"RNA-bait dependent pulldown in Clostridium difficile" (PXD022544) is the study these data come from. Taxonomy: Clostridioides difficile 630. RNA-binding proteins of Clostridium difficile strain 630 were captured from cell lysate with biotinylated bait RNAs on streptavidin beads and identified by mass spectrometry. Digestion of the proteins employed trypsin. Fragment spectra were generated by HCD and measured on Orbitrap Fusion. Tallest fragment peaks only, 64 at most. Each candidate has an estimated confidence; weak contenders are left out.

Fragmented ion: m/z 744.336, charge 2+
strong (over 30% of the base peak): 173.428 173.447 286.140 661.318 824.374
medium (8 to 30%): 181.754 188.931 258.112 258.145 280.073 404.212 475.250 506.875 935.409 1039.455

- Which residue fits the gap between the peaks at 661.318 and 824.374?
  The match is tyrosine (Y): gap 163.056, residue mass 163.063.

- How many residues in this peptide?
  13 amino acid residues.

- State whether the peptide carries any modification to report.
  No reportable modification.

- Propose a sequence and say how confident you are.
  IGDYSQYGEAQEK, confident, 99%

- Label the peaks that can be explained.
  - 404.212: y3
- 475.250: y4
- 661.318: y6
- 824.374: y7
- 1039.455: y9
- 286.140: b3
- 935.409: y8-17
- 258.145: a3

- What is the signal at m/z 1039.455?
  m/z 1039.455 is due to y9, that is, the last 9 residues (SQYGEAQEK), charge 1+.

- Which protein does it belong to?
  Sporulation protein (CD630_27170, Q183F0), residues 761 to 773.